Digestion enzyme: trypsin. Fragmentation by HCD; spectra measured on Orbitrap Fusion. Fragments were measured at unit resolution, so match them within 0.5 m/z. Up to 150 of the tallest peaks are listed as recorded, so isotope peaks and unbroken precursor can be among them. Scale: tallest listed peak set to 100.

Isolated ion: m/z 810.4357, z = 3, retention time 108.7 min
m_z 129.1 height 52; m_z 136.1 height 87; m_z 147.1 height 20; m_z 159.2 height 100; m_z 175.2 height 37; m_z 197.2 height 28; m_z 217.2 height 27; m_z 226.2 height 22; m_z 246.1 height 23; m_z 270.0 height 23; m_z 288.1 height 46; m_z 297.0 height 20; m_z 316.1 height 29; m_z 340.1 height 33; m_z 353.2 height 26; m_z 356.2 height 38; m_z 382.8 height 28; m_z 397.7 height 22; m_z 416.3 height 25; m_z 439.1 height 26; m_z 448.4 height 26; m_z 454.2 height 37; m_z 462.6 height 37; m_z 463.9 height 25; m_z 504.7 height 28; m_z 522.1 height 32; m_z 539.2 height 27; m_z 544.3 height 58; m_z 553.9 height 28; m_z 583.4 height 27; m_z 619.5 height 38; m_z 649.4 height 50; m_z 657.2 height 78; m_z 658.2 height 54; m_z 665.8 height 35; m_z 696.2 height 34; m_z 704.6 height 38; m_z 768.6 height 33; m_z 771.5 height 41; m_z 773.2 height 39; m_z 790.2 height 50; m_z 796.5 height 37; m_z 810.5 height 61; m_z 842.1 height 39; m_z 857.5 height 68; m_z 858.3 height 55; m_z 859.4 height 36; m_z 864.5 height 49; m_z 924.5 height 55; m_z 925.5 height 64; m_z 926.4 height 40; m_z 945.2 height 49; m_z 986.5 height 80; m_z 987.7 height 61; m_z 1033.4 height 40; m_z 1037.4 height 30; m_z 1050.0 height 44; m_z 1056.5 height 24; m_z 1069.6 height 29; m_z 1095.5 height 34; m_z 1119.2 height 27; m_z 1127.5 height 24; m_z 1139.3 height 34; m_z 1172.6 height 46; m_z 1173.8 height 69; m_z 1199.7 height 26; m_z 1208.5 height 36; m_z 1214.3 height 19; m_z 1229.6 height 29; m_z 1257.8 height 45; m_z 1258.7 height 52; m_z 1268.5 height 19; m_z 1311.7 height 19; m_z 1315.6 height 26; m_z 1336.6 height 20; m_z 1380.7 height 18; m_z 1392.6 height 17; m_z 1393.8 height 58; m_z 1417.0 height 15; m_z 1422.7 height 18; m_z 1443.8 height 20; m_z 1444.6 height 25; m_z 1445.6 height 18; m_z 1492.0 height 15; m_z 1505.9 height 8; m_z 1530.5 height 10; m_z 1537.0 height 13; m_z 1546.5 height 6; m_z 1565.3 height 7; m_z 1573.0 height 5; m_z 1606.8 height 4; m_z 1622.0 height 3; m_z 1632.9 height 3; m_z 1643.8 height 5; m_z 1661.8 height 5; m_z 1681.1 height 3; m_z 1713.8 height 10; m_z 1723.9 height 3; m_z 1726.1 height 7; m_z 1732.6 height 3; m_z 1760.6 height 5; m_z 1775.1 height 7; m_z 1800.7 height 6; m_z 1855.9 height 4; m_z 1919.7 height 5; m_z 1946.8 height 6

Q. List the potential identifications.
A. IRTGGPNLDIGYWESLLQQLR 99%

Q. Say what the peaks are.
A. 159.2 Imm-W, 136.1 Imm-Y, 986.5 y8, 657.2 y5, 857.5 y7, 544.3 y4, 924.5 b9 or y15++, 1172.6 y9, 288.1 y2, 462.6 b9++, 175.2 y1, 1037.4 b10, 1119.2 b20-H2O++, 539.2 b11-NH3++ or b11-H2O++, 353.2 b3-H2O, 416.3 y3, 270.0 b2 or y2-H2O, 1443.8 b13, 1392.6 y11, 1505.9 y12

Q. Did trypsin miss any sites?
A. 1 missed: after R2.

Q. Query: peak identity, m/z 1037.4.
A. The ion at m/z 1037.4 is b10, corresponding to the first 10 residues (IRTGGPNLDI), charge 1+.

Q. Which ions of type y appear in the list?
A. y1, y2, y3, y4, y5, y7, y8, y9, y11 and y12.

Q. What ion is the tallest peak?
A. What appears at m/z 159.2 is Imm-W, namely the immonium ion of tryptophan.